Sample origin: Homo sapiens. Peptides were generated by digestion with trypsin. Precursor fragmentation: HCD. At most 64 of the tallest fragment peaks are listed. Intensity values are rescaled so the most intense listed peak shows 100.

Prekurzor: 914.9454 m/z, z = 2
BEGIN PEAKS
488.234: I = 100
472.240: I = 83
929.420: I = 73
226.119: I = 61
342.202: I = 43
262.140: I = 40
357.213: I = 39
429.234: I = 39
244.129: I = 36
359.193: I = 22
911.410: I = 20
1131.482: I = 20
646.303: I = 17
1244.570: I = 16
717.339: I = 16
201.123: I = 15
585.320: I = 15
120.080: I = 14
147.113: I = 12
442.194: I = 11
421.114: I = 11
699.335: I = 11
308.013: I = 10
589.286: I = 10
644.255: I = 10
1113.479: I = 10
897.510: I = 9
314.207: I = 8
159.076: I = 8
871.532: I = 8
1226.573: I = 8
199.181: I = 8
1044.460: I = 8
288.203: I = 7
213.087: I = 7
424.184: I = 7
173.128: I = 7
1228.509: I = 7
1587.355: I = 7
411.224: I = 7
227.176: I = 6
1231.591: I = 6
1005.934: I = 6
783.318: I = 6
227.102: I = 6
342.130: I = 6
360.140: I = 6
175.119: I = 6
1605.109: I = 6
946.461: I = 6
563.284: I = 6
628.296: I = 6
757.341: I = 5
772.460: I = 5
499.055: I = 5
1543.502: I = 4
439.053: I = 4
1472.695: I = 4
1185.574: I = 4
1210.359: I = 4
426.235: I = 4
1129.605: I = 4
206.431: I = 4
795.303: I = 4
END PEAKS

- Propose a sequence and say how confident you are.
  [Carbamyl]-SLLDIISDPDAGTPEDK
Certainty: 0.99
Lower-ranked matches: none

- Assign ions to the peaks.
  147.113: y1, 159.076: GT internal, 173.128: IS-CO internal, 199.181: LL-CO internal, 201.123: IS internal, 213.087: DP internal, 226.119: b2-H2O, 227.102: PE internal, 227.176: LL internal, 244.129: b2, 262.140: y2, 314.207: IIS internal, 342.130: PED internal, 342.202: LLD internal, 357.213: b3, 429.234: DIIS internal, 442.194: PDAGT internal, 472.240: b4, 488.234: y4, 585.320: b5, 589.286: y5, 628.296: y6-H2O, 646.303: y6, 699.335: y7-H2O, 717.339: y7, 911.410: y9-H2O, 929.420: y9, 1044.460: y10, 1113.479: y11-H2O, 1131.482: y11, 1244.570: y12

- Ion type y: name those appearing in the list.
  y1, y2, y4, y5, y6, y7, y9, y10, y11 and y12.

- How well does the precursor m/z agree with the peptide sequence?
  Calc. m/z 914.9442, error +1.3 ppm.

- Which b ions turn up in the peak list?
  b2, b3, b4 and b5.

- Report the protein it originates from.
  Sec1 family domain-containing protein 1 (SCFD1, Q8WVM8), residues 437 to 453.